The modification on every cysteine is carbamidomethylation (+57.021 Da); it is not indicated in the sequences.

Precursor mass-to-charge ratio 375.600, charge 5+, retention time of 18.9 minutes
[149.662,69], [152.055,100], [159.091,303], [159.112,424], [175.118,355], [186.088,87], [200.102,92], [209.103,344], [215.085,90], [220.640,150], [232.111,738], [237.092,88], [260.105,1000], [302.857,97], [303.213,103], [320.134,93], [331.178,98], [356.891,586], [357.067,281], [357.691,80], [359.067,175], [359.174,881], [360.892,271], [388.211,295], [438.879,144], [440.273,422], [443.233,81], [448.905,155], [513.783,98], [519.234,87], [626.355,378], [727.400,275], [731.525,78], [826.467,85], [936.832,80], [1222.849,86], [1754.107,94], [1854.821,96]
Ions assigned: 175.118 y1 | 303.213 y2 | 440.273 y3 | 220.640 y3^2 | 626.355 y4 | 727.400 y5 | 826.467 y6 | 388.211 y9^3 | 260.105 b2 | 359.174 b3 | 232.111 a2 | 331.178 a3 | 186.088 internal GQ | 200.102 internal QA | 209.103 internal AH | 159.091 W immonium
Suggested sequence: CVVPGQAHAQVTWHKR
Match confidence: good
Formula: C82H128N28O21S | Monoisotopic mass: 1872.9530 Da | Bonds covered: 9 of 15 | From protein: Basement membrane-specific heparan sulfate proteoglycan core protein (HSPG2, P98160) | Measured neutral mass: 1872.964 Da

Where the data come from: The sample is from Homo sapiens. Conditions of this sample: material: saphenous vein tissue; clinical group: varicose vein; extract: 4 M guanidine hydrochloride extract. Fragmentation was done with HCD.